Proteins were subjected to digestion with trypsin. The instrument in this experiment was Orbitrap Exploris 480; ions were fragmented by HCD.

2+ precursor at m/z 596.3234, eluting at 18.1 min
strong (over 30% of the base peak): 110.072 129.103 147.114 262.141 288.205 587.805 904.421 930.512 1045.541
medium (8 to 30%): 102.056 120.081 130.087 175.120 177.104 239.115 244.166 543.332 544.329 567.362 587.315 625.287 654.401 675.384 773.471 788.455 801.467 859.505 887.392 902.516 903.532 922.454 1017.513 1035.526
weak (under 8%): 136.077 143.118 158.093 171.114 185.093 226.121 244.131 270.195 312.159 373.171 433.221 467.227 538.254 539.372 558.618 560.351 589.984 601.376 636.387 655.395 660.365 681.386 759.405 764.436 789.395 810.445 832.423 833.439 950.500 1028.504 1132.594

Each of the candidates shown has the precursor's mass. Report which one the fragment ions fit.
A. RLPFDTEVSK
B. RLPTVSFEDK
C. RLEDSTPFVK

Candidate B, RLPTVSFEDK. A count of matched b and y ions gives 5 for A, 12 for B and 5 for C.

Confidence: 0.99
Matched peaks:
m/z 129.103: y1-H2O
m/z 930.512: b8
m/z 262.141: y2
m/z 1045.541: b9
m/z 587.805: parent-NH3++
m/z 147.114: y1
m/z 120.081: imm. F
m/z 587.315: parent-H2O++
m/z 654.401: b6
m/z 801.467: b7
m/z 130.087: y1-NH3
m/z 902.516: a8
m/z 922.454: y8
m/z 567.362: b5
m/z 773.471: a7
m/z 1035.526: y9
m/z 102.056: imm. E
m/z 625.287: y5
m/z 1017.513: y9-H2O
m/z 244.131: y2-H2O
m/z 270.195: b2
m/z 373.171: y3-H2O
m/z 539.372: a5
m/z 636.387: b6-H2O
m/z 538.254: y4
m/z 1028.504: b9-NH3
Likely interfering peptide: RFEGIGEDLR (2+), giving y1 175.120, y2 288.205, b3 433.221, y7 759.405, b7 789.395, b8 904.421